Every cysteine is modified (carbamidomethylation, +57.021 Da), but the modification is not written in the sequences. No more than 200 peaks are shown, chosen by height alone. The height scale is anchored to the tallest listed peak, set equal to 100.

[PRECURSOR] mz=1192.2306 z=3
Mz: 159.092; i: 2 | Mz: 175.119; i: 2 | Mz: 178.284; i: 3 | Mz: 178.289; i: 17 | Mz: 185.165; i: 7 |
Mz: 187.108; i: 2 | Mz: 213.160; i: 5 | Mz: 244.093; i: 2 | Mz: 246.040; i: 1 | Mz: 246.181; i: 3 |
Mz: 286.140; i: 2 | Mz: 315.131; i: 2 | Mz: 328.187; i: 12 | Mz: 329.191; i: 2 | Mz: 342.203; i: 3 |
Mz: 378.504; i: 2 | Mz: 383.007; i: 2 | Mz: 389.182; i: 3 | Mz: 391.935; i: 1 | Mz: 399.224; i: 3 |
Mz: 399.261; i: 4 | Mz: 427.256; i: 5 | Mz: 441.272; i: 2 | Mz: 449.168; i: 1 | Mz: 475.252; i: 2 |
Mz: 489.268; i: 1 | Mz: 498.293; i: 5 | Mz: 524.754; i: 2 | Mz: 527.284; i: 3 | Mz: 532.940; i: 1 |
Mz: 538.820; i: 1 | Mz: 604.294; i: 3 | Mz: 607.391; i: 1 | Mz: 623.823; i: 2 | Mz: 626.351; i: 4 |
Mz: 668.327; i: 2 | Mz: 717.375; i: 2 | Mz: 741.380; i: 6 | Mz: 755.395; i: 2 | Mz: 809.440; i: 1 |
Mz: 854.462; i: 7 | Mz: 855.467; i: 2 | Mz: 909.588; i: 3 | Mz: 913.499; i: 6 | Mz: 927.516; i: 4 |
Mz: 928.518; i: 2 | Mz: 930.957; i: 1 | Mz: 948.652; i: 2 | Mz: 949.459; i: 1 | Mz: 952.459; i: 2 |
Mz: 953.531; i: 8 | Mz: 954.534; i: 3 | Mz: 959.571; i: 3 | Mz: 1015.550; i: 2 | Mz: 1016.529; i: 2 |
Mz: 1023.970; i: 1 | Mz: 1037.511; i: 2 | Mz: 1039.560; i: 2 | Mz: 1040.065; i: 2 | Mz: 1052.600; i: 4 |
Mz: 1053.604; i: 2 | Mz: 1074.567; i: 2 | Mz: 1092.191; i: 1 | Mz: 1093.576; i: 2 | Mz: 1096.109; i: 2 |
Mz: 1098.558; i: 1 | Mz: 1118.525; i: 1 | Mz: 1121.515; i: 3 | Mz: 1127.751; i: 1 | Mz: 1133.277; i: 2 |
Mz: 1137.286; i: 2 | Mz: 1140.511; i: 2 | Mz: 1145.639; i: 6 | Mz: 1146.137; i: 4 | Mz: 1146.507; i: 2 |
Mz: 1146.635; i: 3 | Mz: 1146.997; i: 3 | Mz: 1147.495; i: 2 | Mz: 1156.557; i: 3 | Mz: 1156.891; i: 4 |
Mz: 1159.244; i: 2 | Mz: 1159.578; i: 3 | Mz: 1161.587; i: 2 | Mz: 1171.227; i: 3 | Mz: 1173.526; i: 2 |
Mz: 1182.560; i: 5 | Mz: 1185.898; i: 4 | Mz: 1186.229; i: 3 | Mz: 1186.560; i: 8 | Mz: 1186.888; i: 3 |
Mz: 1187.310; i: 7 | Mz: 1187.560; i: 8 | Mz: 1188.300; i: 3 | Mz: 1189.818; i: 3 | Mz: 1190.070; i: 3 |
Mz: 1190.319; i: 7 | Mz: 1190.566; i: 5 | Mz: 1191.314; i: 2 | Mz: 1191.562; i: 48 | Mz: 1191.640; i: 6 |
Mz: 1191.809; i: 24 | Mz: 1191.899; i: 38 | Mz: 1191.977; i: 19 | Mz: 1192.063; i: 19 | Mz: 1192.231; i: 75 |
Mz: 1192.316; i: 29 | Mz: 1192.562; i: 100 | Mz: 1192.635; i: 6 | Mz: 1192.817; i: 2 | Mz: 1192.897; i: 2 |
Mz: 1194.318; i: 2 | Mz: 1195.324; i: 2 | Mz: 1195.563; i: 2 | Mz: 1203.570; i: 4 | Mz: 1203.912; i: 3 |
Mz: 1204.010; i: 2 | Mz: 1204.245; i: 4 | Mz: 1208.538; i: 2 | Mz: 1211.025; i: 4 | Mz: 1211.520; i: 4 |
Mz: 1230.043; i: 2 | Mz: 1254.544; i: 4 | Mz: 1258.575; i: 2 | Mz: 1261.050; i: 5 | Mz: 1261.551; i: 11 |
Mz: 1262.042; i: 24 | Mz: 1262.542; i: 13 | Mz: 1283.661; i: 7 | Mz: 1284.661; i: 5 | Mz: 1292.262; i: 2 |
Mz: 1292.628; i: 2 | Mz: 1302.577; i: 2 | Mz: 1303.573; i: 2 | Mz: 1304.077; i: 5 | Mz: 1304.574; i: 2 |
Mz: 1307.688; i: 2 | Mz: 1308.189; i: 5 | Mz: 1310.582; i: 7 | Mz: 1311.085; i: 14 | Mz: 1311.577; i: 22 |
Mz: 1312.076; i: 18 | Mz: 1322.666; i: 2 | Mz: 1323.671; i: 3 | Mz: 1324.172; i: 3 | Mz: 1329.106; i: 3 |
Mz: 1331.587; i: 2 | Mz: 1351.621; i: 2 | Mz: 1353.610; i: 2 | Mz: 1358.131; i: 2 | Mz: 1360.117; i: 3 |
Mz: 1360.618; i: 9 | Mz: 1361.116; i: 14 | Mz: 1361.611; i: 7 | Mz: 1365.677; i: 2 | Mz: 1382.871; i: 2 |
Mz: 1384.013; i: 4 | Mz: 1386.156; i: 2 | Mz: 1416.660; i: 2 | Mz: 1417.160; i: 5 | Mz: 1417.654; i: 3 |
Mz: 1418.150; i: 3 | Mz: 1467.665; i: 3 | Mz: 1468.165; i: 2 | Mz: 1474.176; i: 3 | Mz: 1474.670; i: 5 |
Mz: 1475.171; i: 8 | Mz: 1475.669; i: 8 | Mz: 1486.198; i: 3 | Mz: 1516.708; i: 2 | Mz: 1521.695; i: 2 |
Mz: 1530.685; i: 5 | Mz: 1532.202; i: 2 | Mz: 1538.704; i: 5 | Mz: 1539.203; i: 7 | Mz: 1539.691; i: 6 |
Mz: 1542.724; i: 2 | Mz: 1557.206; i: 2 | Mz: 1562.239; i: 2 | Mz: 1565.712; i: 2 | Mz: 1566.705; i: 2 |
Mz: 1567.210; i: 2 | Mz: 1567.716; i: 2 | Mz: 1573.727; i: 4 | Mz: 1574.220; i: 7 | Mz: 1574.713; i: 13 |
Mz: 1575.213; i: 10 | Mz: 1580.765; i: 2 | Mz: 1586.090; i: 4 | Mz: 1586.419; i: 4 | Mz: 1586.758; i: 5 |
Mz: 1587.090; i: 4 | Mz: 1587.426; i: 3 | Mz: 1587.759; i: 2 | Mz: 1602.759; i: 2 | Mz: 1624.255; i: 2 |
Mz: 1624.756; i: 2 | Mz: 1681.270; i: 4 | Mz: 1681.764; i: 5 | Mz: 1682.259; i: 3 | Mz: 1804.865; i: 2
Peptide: LVDVAQDLVVTEDDCGTHEGIM[+15.9949]M[+15.9949]TPVIEGGDVK
Conf.: fairly high, 90%
Lower-ranked matches: none close
Monoisotopic mass: 3573.6525 Da; Mass error: +4.9 ppm; Intensity explained: 33%; Bond coverage: 16 of 32; Source protein: DNA-directed RNA polymerase subunit beta' (rpoC, P0A8T8); Protein positions: 800-832; Protein's organism: Escherichia coli; Measured neutral mass: 3573.670 Da
Interpreted peaks: 1192.562 precursor+++ M+1, 1192.231 precursor+++, 1262.042 y23++, 1262.542 y23++ M+1, 328.187 b3+, 1186.560 precursor-NH3+++, 953.531 b9+, 185.165 a2+, 854.462 b8+, 741.380 b7+, 913.499 y9+, 498.293 b5+, 427.256 b4+, 1530.685 y28-NH3++, 213.160 b2+, 399.261 a4+, 1052.600 b10+, 626.351 b6+, 604.294 y6+, 1146.997 y21++, 399.224 internal VIEG, 1486.198 b27++, 246.181 y2+, 1121.515 y31+++, 342.203 internal VIE, 954.534 b9+ M+1, 1186.888 precursor-NH3+++ M+1, 1624.255 y30++, 1624.756 y30++ M+1, 1331.587 b24++, 244.093 internal EGG, 1230.043 y23-CH4SO++, 329.191 b3+ M+1, 1302.577 y24-H2O++, 1192.897 precursor+++ M+2, 1161.587 y11+, 286.140 internal DVA, 1053.604 b10+ M+1, 1565.712 y29-H2O++, 475.252 y5+, 855.467 b8+ M+1, 315.131 internal AQD, 1147.495 y21++ M+1, 717.375 y7+

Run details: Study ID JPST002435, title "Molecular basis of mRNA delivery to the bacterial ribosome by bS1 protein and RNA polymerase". Source organism: Escherichia coli. Proteins were cut into peptides with trypsin. Instrument: Orbitrap Fusion Lumos (fragmentation by HCD).